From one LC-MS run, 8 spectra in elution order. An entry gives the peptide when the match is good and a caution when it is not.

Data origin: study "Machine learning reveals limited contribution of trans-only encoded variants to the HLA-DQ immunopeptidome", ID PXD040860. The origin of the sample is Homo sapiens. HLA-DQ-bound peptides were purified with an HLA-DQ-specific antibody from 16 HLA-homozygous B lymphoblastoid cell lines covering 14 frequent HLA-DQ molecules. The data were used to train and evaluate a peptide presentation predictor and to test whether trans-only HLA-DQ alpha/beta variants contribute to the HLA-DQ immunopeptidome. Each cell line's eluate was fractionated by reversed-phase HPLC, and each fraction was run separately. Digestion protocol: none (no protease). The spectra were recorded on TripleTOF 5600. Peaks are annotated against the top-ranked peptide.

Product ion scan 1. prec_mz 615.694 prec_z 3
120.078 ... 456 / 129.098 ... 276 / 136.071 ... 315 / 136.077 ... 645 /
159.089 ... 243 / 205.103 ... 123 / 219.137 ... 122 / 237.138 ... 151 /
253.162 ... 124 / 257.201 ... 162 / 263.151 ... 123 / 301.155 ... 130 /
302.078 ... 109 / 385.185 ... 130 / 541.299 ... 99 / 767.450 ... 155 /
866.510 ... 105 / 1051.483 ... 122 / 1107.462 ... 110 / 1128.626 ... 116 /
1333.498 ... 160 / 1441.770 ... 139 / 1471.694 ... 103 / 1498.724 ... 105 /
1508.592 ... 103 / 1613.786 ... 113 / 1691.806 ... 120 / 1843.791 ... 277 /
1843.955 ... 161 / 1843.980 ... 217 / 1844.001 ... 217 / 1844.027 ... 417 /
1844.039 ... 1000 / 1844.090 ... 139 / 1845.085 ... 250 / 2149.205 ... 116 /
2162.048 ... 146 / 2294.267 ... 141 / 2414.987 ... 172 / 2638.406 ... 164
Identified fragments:
767.450,b7
866.510,b8
1128.626,b10
136.077,imm Y
Rank 1: GPQEKKVVVYLQKLDT [0.60] or something unlisted [0.40]

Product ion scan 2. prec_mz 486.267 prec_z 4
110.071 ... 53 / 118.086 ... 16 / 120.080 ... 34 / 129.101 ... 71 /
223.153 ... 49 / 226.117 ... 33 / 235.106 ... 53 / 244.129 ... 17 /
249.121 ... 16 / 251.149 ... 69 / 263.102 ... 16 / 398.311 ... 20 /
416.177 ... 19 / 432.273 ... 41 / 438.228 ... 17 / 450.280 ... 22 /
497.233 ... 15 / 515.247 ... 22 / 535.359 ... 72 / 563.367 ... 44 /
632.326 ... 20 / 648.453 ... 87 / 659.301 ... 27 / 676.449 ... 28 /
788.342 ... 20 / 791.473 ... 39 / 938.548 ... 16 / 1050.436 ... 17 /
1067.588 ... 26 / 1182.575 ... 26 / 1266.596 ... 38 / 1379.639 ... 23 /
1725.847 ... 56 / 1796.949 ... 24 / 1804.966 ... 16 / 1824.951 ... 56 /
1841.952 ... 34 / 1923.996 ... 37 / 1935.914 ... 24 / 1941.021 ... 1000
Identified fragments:
118.086,y1
632.326,y6
438.228,y8++
1266.596,y11
1379.639,y12
1804.966,y16
251.149,b2
450.280,b4
563.367,b5
676.449,b6
791.473,b7
938.548,b8
1067.588,b9
1725.847,b15
1824.951,b16
432.273,b4-H2O
223.153,a2
648.453,a6
1796.949,a16
416.177,internal-DKDG
110.071,imm H
120.080,imm F
Rank 1: HLKALLDFEDKDGDKVV [0.99]
Backbone bonds with an ion: 11 of 16
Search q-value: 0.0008
Taxon: Homo sapiens

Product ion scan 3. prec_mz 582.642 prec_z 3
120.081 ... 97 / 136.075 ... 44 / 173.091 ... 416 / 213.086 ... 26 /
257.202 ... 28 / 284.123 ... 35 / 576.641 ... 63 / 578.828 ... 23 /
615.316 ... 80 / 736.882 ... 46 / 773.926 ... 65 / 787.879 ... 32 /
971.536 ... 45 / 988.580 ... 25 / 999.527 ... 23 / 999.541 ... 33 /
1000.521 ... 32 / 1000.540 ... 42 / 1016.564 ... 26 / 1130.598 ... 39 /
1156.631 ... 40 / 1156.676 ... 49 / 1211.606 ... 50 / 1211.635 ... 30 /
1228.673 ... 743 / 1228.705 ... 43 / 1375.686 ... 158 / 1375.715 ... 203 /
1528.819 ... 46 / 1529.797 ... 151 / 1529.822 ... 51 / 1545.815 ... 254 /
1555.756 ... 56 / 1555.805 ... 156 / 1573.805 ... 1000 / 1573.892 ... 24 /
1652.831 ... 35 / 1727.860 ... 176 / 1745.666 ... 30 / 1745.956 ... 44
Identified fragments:
173.091,y2
1016.564,b8
1375.715,b11
736.882,b12++
1573.805,b13
999.541,b8-NH3
1211.606,b10-NH3
1555.805,b13-H2O
1652.831,b14-H2O
988.580,a8
1545.815,a13
576.641,precursor-H2O+++
213.086,internal-PD
120.081,imm F
1000.540,b8-NH3 iso1
Rank 1: VEQRIRSFPDFPTPG [0.90]
Backbone bonds with an ion: 4 of 14
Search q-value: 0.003
Taxon: Homo sapiens

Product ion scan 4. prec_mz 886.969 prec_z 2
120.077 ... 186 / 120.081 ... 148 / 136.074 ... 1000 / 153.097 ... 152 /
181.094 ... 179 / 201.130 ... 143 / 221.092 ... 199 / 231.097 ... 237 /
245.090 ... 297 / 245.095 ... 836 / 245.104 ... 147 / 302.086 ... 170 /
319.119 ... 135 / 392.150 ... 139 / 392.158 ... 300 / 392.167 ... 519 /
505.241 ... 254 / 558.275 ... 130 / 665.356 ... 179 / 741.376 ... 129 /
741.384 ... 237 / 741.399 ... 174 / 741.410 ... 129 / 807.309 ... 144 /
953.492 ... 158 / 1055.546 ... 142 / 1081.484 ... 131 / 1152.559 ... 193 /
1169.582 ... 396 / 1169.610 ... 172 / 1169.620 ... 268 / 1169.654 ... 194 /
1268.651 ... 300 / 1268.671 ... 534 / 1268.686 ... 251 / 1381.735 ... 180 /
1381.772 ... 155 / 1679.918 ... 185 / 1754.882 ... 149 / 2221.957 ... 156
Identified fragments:
231.097,y2
741.384,y7
1055.546,y10
1169.582,y11
1268.651,y12
1381.735,y13
245.095,b2
392.167,b3
505.241,b4
1152.559,y11-NH3
181.094,b2-CH4SO
120.081,imm F
Rank 1: PM[Oxidation]FIVNTNVPRASVPD [0.90]
Backbone bonds with an ion: 7 of 15
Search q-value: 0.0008
Taxon: Homo sapiens

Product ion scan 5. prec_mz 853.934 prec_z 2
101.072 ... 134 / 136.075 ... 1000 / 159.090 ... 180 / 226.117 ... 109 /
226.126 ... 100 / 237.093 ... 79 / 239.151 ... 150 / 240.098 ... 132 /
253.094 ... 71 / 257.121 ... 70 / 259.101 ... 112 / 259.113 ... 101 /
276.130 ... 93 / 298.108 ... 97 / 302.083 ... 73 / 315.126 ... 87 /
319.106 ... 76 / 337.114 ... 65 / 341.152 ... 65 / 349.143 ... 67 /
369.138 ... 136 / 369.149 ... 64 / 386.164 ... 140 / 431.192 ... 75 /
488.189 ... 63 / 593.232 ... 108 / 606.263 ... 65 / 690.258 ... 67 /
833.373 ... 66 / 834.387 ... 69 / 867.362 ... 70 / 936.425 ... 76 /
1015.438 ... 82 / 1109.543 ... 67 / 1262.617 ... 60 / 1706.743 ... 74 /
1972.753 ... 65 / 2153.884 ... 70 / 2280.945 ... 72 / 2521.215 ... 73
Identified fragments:
276.130,y2
1109.543,y10
315.126,b3
386.164,b4
298.108,b3-NH3
369.138,b4-NH3
101.072,a1
136.075,imm Y
159.090,imm W
Rank 1: QDAAIVGYKDSPSVWA [0.90]
Backbone bonds with an ion: 4 of 15
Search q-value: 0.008
Taxon: Homo sapiens

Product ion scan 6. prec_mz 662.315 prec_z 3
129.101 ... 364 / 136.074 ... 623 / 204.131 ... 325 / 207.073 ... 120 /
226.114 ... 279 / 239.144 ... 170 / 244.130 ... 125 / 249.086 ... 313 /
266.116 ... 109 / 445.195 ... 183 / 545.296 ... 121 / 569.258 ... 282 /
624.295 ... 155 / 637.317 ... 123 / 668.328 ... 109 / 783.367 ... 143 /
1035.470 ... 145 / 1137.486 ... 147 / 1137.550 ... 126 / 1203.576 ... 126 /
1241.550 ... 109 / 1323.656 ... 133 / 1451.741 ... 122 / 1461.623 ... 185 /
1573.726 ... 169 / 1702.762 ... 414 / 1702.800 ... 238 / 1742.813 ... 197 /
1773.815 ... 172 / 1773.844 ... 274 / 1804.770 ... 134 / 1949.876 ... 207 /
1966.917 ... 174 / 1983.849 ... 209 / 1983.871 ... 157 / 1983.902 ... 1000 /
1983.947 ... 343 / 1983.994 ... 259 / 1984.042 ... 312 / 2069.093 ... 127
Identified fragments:
204.131,y2
569.258,y5
668.328,y6
783.367,y7
1461.623,y12
1702.762,y14
1773.815,y15
624.295,y16+++
266.116,b3-NH3
136.074,imm Y
Rank 1: NPAQIREMFDDVSYDKG [0.90]
Backbone bonds with an ion: 8 of 16
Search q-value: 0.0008
Taxon: Homo sapiens

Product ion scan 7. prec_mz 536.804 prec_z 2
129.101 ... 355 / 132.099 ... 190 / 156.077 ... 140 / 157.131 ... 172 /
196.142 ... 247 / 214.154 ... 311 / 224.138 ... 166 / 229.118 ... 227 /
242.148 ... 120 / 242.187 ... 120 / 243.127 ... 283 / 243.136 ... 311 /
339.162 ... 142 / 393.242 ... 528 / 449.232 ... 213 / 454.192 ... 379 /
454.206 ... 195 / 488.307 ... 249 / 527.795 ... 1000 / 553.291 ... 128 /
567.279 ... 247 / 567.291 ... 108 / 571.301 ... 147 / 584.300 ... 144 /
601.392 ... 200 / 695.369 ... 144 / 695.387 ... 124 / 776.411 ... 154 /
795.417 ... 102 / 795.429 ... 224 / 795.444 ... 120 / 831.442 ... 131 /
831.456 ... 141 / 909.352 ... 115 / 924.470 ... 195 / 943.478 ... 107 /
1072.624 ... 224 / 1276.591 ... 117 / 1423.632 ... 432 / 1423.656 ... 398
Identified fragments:
132.099,y1
488.307,y4
601.392,y5
831.442,y7
242.148,b2
243.136,y2-H2O
224.138,b2-H2O
339.162,b3-H2O
454.192,b4-H2O
567.279,b5-H2O
695.369,b6-H2O
795.429,b7-NH3
924.470,b8-NH3
214.154,a2
527.795,precursor-H2O++
229.118,internal-LD
242.187,internal-LK
Rank 1: QLDDLKVEL [0.90]
Backbone bonds with an ion: 4 of 8

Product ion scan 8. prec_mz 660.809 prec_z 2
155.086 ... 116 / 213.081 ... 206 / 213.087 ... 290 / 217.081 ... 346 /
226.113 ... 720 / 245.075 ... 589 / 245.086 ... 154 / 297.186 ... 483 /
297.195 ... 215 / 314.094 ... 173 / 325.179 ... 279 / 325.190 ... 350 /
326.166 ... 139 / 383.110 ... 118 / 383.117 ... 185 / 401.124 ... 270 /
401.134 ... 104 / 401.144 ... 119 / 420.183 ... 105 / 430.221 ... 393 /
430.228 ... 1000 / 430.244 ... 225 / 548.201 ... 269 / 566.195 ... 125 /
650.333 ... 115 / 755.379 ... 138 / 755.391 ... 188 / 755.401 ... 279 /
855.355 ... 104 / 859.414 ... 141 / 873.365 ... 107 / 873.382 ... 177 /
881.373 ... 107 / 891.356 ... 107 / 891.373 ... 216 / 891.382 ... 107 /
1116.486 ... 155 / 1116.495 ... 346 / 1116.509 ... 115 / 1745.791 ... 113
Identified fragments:
430.228,y5
755.391,y8
245.075,b2
566.195,b5
891.373,b8
1116.486,b11
314.094,b3-H2O
401.134,b4-H2O
548.201,b5-H2O
873.365,b8-H2O
217.081,a2
325.190,internal-PGAV
326.166,internal-PDI
Rank 1: DESSFPDIPGAVS [0.90]
Backbone bonds with an ion: 4 of 12
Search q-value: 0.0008
Taxon: Homo sapiens